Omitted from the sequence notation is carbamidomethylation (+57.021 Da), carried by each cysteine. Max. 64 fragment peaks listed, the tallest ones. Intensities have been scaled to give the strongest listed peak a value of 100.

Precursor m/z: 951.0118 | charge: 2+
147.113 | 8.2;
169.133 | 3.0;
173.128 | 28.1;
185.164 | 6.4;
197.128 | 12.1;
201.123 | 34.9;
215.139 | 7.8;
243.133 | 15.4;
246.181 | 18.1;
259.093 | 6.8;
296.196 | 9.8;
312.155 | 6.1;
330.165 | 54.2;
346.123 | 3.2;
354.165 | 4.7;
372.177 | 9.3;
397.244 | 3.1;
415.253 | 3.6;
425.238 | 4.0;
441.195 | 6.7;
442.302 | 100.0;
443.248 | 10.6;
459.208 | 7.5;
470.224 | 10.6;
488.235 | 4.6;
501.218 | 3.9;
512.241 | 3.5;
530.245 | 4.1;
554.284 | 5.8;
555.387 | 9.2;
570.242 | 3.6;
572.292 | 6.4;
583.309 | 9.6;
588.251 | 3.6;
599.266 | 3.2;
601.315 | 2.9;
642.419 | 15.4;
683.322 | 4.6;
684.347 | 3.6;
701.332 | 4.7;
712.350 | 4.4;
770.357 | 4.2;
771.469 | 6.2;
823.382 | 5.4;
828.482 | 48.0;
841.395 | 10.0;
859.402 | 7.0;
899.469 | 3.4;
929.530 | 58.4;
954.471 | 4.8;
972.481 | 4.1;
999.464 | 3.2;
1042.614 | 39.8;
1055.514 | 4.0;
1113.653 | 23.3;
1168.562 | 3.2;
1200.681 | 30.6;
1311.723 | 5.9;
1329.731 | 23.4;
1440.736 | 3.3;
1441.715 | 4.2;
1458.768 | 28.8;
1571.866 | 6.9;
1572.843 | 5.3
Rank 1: SLEIEESALTGESLPVVK (almost certain, 99%)
Precursor error: +2.6 ppm
Share of listed intensity explained: 88%
Backbone bonds with an ion: 14 of 17
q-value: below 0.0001
From protein: P-type calcium transport ATPase (BATR1942_05620, A0ABN3ZBE9)
Protein's organism: Bacillus atrophaeus
Order not fixed by the main ion series: S1-L2, G11-E12, P15-V16
Identified fragments:
147.113 | 8.2 = y1;
169.133 | 3.0 = int. PV-28;
173.128 | 28.1 = a2;
185.164 | 6.4 = ?;
197.128 | 12.1 = int. PV;
201.123 | 34.9 = b2;
215.139 | 7.8 = int. LT;
243.133 | 15.4 = int. LE;
246.181 | 18.1 = y2;
259.093 | 6.8 = int. EE;
296.196 | 9.8 = int. PVV;
312.155 | 6.1 = b3-18;
330.165 | 54.2 = b3;
346.123 | 3.2 = int. EES;
354.165 | 4.7 = int. EIE-18;
372.177 | 9.3 = int. EIE;
397.244 | 3.1 = int. SLPV;
415.253 | 3.6 = a4;
425.238 | 4.0 = b4-18;
441.195 | 6.7 = ?;
442.302 | 100.0 = y4;
443.248 | 10.6 = b4;
459.208 | 7.5 = int. IEES;
470.224 | 10.6 = ?;
488.235 | 4.6 = ?;
501.218 | 3.9 = int. EIEE;
512.241 | 3.5 = ?;
530.245 | 4.1 = ?;
554.284 | 5.8 = b5-18;
555.387 | 9.2 = y5;
570.242 | 3.6 = ?;
572.292 | 6.4 = b5;
583.309 | 9.6 = ?;
588.251 | 3.6 = ?;
599.266 | 3.2 = ?;
601.315 | 2.9 = ?;
642.419 | 15.4 = y6;
683.322 | 4.6 = b6-18;
684.347 | 3.6 = ?;
701.332 | 4.7 = b6;
712.350 | 4.4 = ?;
770.357 | 4.2 = b7-18;
771.469 | 6.2 = ?;
823.382 | 5.4 = ?;
828.482 | 48.0 = y8;
841.395 | 10.0 = b8-18;
859.402 | 7.0 = b8;
899.469 | 3.4 = ?;
929.530 | 58.4 = y9;
954.471 | 4.8 = b9-18;
972.481 | 4.1 = b9;
999.464 | 3.2 = ?;
1042.614 | 39.8 = y10;
1055.514 | 4.0 = b10-18;
1113.653 | 23.3 = y11;
1168.562 | 3.2 = ?;
1200.681 | 30.6 = y12;
1311.723 | 5.9 = y13-18;
1329.731 | 23.4 = y13;
1440.736 | 3.3 = ?;
1441.715 | 4.2 = b14-18;
1458.768 | 28.8 = y14;
1571.866 | 6.9 = y15;
1572.843 | 5.3 = ?

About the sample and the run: Derived from Bacillus atrophaeus ATCC 9372. Experimental condition: strain: ATCC 9372; material: spores; extract: SDS-PAGE single band, trypsin digest. Cleaved with trypsin. Instrument = Q Exactive HF.